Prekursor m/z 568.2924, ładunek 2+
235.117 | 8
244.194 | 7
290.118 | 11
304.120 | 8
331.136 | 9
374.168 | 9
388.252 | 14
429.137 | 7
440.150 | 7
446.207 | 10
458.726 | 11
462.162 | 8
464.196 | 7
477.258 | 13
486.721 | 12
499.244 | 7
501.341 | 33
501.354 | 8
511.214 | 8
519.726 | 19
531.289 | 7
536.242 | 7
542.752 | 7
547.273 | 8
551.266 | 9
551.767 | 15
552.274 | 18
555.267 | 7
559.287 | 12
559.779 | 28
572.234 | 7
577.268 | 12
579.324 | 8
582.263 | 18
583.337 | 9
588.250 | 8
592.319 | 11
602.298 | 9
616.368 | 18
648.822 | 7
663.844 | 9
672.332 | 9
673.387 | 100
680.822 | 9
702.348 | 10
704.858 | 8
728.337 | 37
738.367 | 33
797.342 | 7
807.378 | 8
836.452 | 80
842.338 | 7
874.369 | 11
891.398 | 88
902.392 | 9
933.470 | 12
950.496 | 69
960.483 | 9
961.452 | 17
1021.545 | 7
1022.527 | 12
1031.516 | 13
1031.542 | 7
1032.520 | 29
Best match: NANYGDLGALK
Match probability: 99%
Modifications: none | Molecular formula: C49H78N14O17 | Intensity explained: 35% | Bond coverage: 6 of 10 | Neutral mass: 1134.570 Da
Ions assigned: 388.252 (y4), 501.341 (y5), 559.287 (prec-H2O^2+), 559.779 (prec-NH3^2+), 616.368 (y6), 673.387 (y7), 836.452 (y8), 933.470 (y9-NH3), 950.496 (y9)

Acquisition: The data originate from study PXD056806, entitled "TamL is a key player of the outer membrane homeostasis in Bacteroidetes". The sample under study is from Flavobacterium johnsoniae. Sample conditions: medium: CYE medium. Enzyme: trypsin. Instrument: timsTOF Pro.